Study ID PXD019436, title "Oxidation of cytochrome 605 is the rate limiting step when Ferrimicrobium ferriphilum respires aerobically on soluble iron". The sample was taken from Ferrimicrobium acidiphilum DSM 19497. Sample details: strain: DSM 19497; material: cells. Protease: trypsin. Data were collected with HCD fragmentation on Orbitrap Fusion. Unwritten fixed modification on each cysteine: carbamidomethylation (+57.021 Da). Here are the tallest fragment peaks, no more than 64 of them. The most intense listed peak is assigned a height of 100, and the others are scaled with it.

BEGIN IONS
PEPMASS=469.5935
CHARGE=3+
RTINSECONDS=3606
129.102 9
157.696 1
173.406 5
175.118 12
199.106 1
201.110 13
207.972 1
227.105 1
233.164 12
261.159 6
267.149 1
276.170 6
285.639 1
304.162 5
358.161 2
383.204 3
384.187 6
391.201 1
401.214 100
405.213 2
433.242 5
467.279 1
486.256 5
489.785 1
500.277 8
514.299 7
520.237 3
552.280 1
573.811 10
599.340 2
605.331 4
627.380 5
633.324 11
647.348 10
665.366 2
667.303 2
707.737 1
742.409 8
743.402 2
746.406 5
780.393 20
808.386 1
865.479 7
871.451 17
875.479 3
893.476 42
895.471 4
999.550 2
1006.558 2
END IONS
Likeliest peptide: LFFKEDLIPER (prob. 99%)
Modifications: none
Formula: C67H103N15O18
Precursor error: -1.3 ppm
Intensity explained: 84%
Bonds covered: 10 of 10
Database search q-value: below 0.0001
Protein match: NADH-quinone oxidoreductase subunit H (nqo8, A0A0D8FWK4)
Position in protein: 72-82
Organism: Ferrimicrobium acidiphilum
Order not fixed by the main ion series: none
Peak identities: 175.118 = y1; 199.106 = internal PE-CO; 201.110 = y3(2+); 227.105 = internal PE; 233.164 = a2; 261.159 = b2; 276.170 = internal FK; 304.162 = y2; 358.161 = internal EDL; 383.204 = y3-H2O; 384.187 = y3-NH3; 401.214 = y3; 405.213 = internal FKE; 486.256 = internal KEDL; 500.277 = y8(2+); 514.299 = y4; 520.237 = internal FKED; 552.280 = internal FFKE; 573.811 = y9(2+); 627.380 = y5; 647.348 = y10(2+); 665.366 = b5; 742.409 = y6; 780.393 = b6; 865.479 = a7; 871.451 = y7; 893.476 = b7; 999.550 = y8; 1006.558 = b8